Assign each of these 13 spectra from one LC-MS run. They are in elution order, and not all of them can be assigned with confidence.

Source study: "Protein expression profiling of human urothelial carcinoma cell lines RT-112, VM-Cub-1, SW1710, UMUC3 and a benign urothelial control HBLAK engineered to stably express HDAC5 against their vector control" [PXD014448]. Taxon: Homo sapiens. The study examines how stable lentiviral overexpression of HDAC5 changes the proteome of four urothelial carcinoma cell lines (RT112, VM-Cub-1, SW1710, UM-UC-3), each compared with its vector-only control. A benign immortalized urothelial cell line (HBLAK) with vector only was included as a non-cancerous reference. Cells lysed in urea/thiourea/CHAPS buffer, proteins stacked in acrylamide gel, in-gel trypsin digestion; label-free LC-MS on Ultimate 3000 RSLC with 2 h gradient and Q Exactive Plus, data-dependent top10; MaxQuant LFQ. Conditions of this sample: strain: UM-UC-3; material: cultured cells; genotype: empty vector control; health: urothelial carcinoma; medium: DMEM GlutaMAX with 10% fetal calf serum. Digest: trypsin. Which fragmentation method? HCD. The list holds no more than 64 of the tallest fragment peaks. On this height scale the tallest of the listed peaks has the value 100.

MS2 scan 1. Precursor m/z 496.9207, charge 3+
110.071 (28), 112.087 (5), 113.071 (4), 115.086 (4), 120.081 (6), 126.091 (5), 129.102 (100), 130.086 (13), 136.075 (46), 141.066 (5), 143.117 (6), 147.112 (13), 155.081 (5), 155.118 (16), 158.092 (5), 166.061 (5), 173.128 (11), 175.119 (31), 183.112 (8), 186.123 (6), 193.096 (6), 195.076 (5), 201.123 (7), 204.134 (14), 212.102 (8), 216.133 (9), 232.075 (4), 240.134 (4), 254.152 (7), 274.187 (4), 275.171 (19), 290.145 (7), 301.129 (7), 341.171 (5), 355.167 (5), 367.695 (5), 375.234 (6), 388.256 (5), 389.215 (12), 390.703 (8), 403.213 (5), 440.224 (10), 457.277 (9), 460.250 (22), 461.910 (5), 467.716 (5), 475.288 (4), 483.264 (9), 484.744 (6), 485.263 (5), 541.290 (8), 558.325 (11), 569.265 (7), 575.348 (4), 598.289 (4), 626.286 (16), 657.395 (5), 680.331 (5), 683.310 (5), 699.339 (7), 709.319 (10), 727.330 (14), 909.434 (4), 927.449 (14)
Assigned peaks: y1-H2O = 129.102, y1-NH3 = 130.086, y1 = 147.112, b2 = 186.123, y2 = 275.171, b7(2+) = 301.129, b12-H2O(2+) = 598.289, y13(2+) = 680.331
Candidates, best first: {"KGEGDGGQKQVEQK isolated at M+1": 0.80, "another sequence or form": 0.20}

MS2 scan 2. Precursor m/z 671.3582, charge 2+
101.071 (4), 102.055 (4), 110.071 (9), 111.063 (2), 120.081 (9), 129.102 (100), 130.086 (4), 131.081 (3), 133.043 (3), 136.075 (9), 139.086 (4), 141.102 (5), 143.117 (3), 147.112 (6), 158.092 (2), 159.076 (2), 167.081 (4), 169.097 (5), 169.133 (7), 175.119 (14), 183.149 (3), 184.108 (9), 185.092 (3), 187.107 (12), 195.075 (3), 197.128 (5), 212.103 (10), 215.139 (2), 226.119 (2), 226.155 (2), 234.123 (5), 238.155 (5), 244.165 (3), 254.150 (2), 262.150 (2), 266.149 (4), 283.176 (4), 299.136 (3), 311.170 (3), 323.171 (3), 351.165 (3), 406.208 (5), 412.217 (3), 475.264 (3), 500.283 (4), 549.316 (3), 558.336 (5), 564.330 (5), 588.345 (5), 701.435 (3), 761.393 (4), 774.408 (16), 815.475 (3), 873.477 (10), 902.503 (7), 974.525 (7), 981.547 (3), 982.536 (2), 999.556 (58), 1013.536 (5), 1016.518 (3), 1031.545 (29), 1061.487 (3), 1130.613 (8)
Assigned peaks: imm. Q = 101.071, imm. E = 102.055, y1-NH3 = 158.092, y1 = 175.119, a2 = 184.108, b2 = 212.103, internal PVG = 254.150, a3 = 283.176, b3 = 311.170, y5 = 558.336, y7 = 774.408, y8 = 873.477, y9 = 974.525, y10-H2O = 1013.536, y10 = 1031.545, y11 = 1130.613
Candidates, best first: {"[Carbamidomethyl]-GPVGTVSEAQLAR": 0.65, "another sequence or form": 0.35}

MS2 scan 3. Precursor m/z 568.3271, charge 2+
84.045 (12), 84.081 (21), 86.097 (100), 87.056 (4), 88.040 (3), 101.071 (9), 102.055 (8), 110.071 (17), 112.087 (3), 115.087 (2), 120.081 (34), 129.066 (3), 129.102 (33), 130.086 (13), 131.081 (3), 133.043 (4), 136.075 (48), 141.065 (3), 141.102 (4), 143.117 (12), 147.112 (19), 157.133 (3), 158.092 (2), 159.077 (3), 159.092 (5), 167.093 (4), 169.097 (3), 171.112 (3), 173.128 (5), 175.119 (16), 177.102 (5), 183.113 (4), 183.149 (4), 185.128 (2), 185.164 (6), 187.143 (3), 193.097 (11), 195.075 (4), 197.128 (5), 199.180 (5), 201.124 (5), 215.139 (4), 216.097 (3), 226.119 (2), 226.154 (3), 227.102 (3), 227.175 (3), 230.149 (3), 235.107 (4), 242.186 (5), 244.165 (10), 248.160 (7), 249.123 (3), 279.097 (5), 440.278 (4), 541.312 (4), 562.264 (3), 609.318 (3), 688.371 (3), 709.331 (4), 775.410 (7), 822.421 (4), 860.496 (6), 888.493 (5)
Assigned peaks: imm. K-NH3 = 84.081, imm. L/I = 86.097, imm. D = 88.040, imm. R-NH3 = 112.087, imm. F = 120.081, y1-H2O = 129.102, y1-NH3 = 130.086, a1 = 143.117, y1 = 147.112, b1 = 171.112, y2-H2O = 230.149, y2 = 248.160, b4 = 541.312, b5 = 688.371, b6 = 775.410, a7 = 860.496, b7 = 888.493
Candidates, best first: {"[Carbamidomethyl]-IRVDFSITK": 0.65, "another sequence or form": 0.35}

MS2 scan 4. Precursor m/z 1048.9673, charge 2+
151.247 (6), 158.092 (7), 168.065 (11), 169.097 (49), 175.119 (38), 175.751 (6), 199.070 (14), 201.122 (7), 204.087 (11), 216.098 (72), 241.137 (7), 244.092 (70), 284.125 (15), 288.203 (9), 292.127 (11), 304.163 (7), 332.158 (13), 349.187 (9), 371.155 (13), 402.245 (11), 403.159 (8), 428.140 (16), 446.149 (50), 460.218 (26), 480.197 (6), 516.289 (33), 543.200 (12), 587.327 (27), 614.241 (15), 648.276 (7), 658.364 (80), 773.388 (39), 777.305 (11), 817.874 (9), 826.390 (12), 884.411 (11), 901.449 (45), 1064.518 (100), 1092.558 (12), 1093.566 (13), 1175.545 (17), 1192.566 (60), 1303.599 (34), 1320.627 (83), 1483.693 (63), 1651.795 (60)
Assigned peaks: y1-NH3 = 158.092, internal PA = 169.097, y1 = 175.119, a2 = 216.098, b2 = 244.092, internal DPA = 284.125, y2 = 288.203, internal YQ = 292.127, internal PAY = 332.158, internal SDPA = 371.155, y3 = 402.245, b4-H2O = 428.140, b4 = 446.149, internal PAYQ = 460.218, y4 = 516.289, b5 = 543.200, y5 = 587.327, b6 = 614.241, y6 = 658.364, y7 = 773.388, b7 = 777.305, y14-NH3(2+) = 817.874, y14(2+) = 826.390, y8-NH3 = 884.411, y8 = 901.449, y9 = 1064.518, y10-NH3 = 1175.545, y10 = 1192.566, y11-NH3 = 1303.599, y11 = 1320.627, y12 = 1483.693, y14 = 1651.795
Candidates, best first: {"[Carbamidomethyl]-GESDPAYQQYQDAANNLR": 0.70, "another sequence or form": 0.30}

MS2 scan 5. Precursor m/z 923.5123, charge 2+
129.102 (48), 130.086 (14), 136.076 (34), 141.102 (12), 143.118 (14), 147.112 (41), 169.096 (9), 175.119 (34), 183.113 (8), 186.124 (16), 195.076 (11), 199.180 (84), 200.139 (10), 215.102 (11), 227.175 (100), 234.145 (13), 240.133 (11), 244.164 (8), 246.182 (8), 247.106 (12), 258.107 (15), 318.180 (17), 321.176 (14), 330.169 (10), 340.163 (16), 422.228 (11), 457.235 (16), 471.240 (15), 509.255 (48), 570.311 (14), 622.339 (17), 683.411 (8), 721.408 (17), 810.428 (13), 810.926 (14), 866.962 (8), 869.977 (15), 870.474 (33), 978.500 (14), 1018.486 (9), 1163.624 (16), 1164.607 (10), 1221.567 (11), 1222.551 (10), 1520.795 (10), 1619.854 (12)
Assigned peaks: y1-H2O = 129.102, y1-NH3 = 130.086, y1 = 147.112, a2 = 199.180, internal VD = 215.102, b2 = 227.175, y2 = 234.145, internal QE = 258.107, y3 = 321.176, y4 = 422.228, y5 = 509.255, b5 = 570.311, y6 = 622.339, y7 = 721.408, y14(2+) = 810.428, y14(2+) isotope = 810.926, y15(2+) = 866.962, y9 = 978.500, y10 = 1163.624, y14 = 1619.854
Candidates, best first: {"IIVDELK[Carbamidomethyl]QEVISTSSK": 0.70, "another sequence or form": 0.30}

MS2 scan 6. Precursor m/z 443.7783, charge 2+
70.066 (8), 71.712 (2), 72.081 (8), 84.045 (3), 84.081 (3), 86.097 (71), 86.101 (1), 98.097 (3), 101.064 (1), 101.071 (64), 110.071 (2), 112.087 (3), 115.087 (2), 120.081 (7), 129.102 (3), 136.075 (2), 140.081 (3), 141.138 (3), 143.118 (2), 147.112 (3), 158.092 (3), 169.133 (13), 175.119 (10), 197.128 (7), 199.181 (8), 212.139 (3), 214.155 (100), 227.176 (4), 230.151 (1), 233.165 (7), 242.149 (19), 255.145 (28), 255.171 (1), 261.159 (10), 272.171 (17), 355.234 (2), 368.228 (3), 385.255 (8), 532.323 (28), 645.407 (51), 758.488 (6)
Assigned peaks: imm. P = 70.066, imm. Q-NH3 = 84.045, imm. L/I = 86.097, a1 = 101.071, imm. R-NH3 = 112.087, imm. F = 120.081, y1-NH3 = 158.092, y1 = 175.119, internal IL-CO = 199.181, a2 = 214.155, internal IL = 227.176, b2 = 242.149, b3 = 355.234, y4 = 532.323, y5 = 645.407, y6 = 758.488
Candidates, best first: {"QILLPFR": 0.45, "another sequence or form": 0.55}

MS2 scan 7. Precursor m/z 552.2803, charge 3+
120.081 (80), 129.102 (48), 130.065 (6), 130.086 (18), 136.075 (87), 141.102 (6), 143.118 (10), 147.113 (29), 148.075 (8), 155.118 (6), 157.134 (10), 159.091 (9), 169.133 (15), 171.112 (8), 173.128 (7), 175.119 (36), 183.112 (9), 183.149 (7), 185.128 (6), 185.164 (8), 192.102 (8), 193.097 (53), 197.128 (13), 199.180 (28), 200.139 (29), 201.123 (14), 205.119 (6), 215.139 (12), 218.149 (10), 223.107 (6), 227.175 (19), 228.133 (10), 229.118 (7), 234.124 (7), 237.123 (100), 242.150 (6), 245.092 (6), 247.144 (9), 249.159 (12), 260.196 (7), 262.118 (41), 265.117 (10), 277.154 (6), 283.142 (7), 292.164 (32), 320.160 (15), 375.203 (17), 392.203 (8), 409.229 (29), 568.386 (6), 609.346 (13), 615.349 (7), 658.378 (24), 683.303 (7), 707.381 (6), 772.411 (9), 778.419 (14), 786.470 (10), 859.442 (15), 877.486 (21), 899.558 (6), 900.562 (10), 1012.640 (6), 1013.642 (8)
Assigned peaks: imm. F = 120.081, imm. Y = 136.075, y1 = 175.119, a1 = 193.097, y3(2+) = 205.119, a2 = 292.164, b2 = 320.160, y3-NH3 = 392.203, y3 = 409.229, y5 = 609.346, b5 = 683.303, y6 = 772.411, y7 = 859.442
Candidates, best first: {"[Carbamidomethyl]-YVFTDISYSIPHR": 0.70, "another sequence or form": 0.30}

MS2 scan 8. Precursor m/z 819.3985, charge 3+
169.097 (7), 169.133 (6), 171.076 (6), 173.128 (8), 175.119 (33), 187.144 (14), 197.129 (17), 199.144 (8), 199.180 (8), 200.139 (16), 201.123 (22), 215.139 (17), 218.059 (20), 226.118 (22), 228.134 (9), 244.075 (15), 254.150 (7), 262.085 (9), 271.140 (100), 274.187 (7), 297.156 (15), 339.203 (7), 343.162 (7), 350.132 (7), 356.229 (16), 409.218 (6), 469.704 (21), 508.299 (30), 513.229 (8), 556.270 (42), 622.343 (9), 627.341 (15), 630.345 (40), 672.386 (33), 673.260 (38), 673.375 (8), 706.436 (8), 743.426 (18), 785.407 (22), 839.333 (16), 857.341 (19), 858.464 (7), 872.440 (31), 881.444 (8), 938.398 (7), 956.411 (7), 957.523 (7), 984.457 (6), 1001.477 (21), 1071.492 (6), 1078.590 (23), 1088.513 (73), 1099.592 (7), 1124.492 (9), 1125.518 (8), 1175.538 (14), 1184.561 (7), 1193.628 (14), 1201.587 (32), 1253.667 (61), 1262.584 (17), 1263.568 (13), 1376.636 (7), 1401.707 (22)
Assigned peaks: y1 = 175.119, a2 = 228.134, y2 = 274.187, y4 = 508.299, b4 = 513.229, y5 = 622.343, b5 = 673.260, y6 = 785.407, b7-H2O = 839.333, b7 = 857.341, y7 = 872.440, b8-H2O = 938.398, b8 = 956.411, y8-NH3 = 984.457, y8 = 1001.477, y9-NH3 = 1071.492, y9 = 1088.513, b10-H2O = 1124.492, y10-NH3 = 1184.561, y10 = 1201.587, y12 = 1401.707
Candidates, best first: {"[Carbamidomethyl]-TPEQC[Carbamidomethyl]PSVVSLLSESYNPHVR": 0.70, "another sequence or form": 0.30}

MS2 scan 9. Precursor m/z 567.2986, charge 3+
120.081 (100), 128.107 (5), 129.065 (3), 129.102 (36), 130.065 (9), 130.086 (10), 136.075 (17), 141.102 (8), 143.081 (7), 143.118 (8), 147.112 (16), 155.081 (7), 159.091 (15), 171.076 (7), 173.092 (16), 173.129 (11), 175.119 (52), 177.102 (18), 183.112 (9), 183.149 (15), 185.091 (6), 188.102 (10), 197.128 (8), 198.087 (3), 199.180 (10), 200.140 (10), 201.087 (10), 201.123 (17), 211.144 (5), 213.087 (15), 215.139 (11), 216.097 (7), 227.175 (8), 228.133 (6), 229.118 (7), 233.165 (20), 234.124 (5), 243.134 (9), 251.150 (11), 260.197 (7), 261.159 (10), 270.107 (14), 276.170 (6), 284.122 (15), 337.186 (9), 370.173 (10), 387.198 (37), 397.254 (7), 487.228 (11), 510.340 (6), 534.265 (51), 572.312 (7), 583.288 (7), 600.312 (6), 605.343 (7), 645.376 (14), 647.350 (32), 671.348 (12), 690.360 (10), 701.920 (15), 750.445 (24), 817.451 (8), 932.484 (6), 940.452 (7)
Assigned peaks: imm. F = 120.081, imm. W = 159.091, y1 = 175.119, internal PD-CO = 185.091, internal LI-CO = 199.180, internal PD = 213.087, internal LI = 227.175, internal IF-CO = 233.165, internal IF = 261.159, internal PDG = 270.107, b2-NH3 = 284.122, y3-NH3 = 370.173, y3 = 387.198, b3 = 487.228, y4 = 534.265, b4-NH3 = 583.288, b4 = 600.312, y5 = 647.350, b5 = 671.348, y7 = 817.451, y8 = 932.484, b8 = 940.452
Candidates, best first: {"[Carbamidomethyl]-DKWLAPDGLIFPDR": 0.65, "DK[Carbamidomethyl]WLAPDGLIFPDR": 0.10, "another sequence or form": 0.25}

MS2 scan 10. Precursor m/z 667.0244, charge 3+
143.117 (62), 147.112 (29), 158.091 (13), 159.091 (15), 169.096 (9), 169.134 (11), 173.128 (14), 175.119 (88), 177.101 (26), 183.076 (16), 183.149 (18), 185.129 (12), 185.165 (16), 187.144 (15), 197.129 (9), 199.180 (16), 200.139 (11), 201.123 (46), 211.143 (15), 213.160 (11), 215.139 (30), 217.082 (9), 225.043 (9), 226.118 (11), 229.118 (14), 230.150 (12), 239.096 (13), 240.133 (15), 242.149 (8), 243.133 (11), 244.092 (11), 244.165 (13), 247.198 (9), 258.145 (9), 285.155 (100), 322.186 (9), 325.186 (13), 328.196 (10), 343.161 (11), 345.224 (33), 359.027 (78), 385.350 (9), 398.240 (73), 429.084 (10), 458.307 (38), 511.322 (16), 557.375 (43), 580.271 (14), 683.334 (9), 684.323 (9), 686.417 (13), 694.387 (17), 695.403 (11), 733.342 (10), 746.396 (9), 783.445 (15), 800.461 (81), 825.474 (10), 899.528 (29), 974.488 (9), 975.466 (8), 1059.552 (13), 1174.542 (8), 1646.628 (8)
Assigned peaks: a1 = 143.117, y1-NH3 = 158.091, internal IS-CO = 173.128, y1 = 175.119, internal VI-CO = 185.165, internal IS = 201.123, internal VI = 213.160, internal LD = 229.118, internal NE = 244.092, b2 = 285.155, y3-NH3 = 328.196, internal NLD = 343.161, y3 = 345.224, b3 = 398.240, y4 = 458.307, b4 = 511.322, y5 = 557.375, y6 = 686.417, b6-H2O = 694.387, y7 = 800.461, b7 = 825.474, y8 = 899.528, y9 = 1059.552
Candidates, best first: {"[Carbamidomethyl]-LNIISNLDC[Carbamidomethyl]VNEVIGIR": 0.75, "another sequence or form": 0.25}

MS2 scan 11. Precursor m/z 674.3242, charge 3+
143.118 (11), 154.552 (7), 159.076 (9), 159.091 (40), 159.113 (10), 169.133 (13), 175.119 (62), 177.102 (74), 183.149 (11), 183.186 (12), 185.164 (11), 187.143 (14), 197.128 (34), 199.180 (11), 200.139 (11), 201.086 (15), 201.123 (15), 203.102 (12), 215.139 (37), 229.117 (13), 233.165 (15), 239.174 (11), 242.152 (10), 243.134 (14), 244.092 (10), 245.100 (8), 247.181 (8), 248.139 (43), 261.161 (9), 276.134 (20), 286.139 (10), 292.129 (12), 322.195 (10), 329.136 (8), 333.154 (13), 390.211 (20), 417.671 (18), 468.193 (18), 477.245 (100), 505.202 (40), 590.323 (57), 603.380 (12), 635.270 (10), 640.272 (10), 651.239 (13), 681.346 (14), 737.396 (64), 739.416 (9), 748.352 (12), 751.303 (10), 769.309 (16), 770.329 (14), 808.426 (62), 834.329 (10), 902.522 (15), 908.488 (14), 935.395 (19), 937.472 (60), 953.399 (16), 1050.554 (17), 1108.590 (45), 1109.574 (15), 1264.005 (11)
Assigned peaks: internal SA = 159.076, y1 = 175.119, a1 = 177.102, internal TI-CO = 187.143, internal TI-H2O = 197.128, internal EA = 201.086, internal IS = 201.123, internal TT = 203.102, internal TI = 215.139, internal FI-CO = 233.165, internal IE = 243.134, a2 = 248.139, internal FI = 261.161, b2 = 276.134, b3 = 333.154, y4 = 390.211, y5 = 477.245, b5 = 505.202, y6 = 590.323, y7 = 737.396, b7-H2O = 751.303, b7 = 769.309, y8 = 808.426, y9 = 937.472, b9-H2O = 953.399, y10 = 1050.554
Candidates, best first: {"[Carbamidomethyl]-FAGGDYTTTIEAFISASGR": 0.70, "another sequence or form": 0.30}

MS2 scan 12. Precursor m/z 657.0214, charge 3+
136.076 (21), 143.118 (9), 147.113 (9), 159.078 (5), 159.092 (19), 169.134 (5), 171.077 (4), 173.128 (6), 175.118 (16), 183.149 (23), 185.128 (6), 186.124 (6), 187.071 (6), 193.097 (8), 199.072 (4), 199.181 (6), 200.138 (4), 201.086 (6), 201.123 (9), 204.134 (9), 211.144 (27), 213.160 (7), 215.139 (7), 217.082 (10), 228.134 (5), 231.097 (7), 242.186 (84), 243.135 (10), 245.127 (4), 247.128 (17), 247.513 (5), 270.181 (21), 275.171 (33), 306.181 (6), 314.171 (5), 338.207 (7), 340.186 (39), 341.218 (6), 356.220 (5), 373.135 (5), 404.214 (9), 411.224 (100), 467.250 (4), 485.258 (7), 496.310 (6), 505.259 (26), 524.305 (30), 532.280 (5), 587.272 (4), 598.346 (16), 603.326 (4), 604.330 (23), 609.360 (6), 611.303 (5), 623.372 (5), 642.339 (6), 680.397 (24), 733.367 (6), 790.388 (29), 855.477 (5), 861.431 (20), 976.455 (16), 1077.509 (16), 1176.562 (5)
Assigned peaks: y1 = 147.113, y2-H2O = 186.124, y2 = 204.134, a2 = 242.186, b2 = 270.181, y3 = 275.171, internal LEA = 314.171, internal PLE = 340.186, internal DAGE = 373.135, y4 = 404.214, internal PLEA = 411.224, y5 = 505.259, internal PLEAL = 524.305, y6 = 604.330, b5 = 609.360, internal PLEALV = 623.372, b6 = 680.397, y7 = 733.367, y8 = 790.388, y9 = 861.431, y10 = 976.455, y11 = 1077.509, y12 = 1176.562
Candidates, best first: {"[Carbamidomethyl]-VLPLEALVTDAGEVTEAGK": 0.70, "another sequence or form": 0.30}

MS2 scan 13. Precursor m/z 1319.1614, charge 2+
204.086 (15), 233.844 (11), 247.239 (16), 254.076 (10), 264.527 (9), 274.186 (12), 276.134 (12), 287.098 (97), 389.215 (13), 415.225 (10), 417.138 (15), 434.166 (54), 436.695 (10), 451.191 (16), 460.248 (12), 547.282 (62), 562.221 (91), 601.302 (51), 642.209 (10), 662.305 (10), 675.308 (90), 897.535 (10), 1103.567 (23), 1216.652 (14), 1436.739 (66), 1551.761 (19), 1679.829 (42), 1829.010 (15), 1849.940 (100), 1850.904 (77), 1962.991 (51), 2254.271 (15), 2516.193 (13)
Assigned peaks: y2 = 274.186, internal FQ = 276.134, b2 = 287.098, internal FQL = 389.215, b3-NH3 = 417.138, b3 = 434.166, y4 = 460.248, y5 = 547.282, b4 = 562.221, y6 = 662.305, b5 = 675.308, y10 = 1103.567, y11 = 1216.652, y13 = 1436.739, y14 = 1551.761, y15 = 1679.829, y17 = 1849.940, y18 = 1962.991
Candidates, best first: {"[Carbamidomethyl]-NDFQLIGIQDGYLSLLQDSGEVR": 0.75, "another sequence or form": 0.25}